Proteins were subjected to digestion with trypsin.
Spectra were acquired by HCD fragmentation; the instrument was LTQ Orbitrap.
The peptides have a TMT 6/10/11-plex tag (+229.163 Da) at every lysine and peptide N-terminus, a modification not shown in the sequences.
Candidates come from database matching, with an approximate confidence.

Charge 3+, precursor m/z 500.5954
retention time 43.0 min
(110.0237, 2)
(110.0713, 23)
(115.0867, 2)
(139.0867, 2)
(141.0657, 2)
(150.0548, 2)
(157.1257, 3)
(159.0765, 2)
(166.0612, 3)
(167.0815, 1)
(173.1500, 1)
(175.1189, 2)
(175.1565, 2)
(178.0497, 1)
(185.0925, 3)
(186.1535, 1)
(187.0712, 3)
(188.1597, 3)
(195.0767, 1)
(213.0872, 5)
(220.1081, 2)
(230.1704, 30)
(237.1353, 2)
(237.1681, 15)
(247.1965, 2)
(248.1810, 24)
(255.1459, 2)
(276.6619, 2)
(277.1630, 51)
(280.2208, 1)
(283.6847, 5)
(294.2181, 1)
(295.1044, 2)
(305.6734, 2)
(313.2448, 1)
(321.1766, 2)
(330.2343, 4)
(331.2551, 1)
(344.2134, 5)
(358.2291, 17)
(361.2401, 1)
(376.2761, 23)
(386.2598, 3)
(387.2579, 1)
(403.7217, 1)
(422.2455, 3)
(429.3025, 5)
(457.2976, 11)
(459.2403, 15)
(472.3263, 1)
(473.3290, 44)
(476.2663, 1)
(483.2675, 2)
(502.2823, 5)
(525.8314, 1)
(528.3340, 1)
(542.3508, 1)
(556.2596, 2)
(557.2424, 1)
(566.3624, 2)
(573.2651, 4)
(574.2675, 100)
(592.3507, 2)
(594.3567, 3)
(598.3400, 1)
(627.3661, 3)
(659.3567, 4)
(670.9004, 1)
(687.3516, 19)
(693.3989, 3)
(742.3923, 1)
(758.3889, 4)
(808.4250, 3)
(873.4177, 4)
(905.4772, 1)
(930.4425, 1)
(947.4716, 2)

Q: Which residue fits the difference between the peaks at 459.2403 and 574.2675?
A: gap=115.0272; residue=aspartate (D); residue mass=115.0269

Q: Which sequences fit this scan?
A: NDDIADGN(-17.03)PK (90%)

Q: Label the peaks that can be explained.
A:
574.2675 b3
277.1630 y3-NH3++
473.3290 y2
230.1704 whole tag
376.2761 y1
687.3516 b4
237.1681 y2++
459.2403 b2
344.2134 b1
758.3889 b5
873.4177 b6
659.3567 a4
187.0712 internal-AD
627.3661 y4
556.2596 b3-H2O
159.0765 internal-AD-CO
305.6734 y4-NH3++
167.0815 internal-N(-17.03)P-CO
557.2424 b3-NH3
742.3923 y5
930.4425 b7
195.0767 internal-N(-17.03)P

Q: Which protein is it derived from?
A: Plectin (PLEC, Q15149), residues 259 to 268.

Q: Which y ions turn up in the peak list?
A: y1, y2, y4 and y5.